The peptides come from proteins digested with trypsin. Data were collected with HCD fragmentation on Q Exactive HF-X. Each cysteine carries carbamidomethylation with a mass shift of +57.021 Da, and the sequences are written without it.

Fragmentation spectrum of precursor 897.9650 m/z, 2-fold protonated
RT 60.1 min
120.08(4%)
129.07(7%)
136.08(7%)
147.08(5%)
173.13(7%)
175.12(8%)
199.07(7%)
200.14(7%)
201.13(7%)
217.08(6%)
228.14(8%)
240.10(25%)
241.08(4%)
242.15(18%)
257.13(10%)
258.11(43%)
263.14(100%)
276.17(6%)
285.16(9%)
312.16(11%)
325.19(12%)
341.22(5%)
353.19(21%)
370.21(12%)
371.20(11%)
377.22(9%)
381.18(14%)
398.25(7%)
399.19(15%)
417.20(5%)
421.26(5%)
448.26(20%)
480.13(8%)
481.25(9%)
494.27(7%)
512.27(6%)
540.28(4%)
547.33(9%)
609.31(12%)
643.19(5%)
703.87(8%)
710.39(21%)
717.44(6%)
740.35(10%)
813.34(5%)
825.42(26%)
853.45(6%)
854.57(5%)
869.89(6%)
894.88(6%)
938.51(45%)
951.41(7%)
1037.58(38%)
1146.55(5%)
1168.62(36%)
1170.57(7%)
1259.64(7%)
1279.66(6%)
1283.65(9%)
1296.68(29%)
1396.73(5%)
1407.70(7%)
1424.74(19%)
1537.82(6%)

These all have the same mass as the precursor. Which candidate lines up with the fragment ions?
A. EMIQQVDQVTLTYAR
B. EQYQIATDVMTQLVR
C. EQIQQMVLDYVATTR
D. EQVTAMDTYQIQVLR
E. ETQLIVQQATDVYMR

EQIQQMVLDYVATTR (C). Looking at matched b and y ions, we get 1 for A, 3 for B, 15 for C, 3 for D and 1 for E.

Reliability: 90%
Ions assigned: Imm-Y 136.08 | y1 175.12 | b2-H2O 240.10 | b2-NH3 241.08 | int QI 242.15 | int QQ 257.13 | b2 258.11 | int YV 263.14 | y2 276.17 | b3-H2O 353.19 | b3 371.20 | y3 377.22 | y4 448.26 | b4-H2O 481.25 | y5 547.33 | b5-H2O 609.31 | y12-H2O^2 703.87 | y6 710.39 | b6-H2O 740.35 | y7 825.42 | y8 938.51 | y9 1037.58 | y10 1168.62 | y11-NH3 1279.66 | y11 1296.68 | y12-NH3 1407.70 | y12 1424.74 | y13 1537.82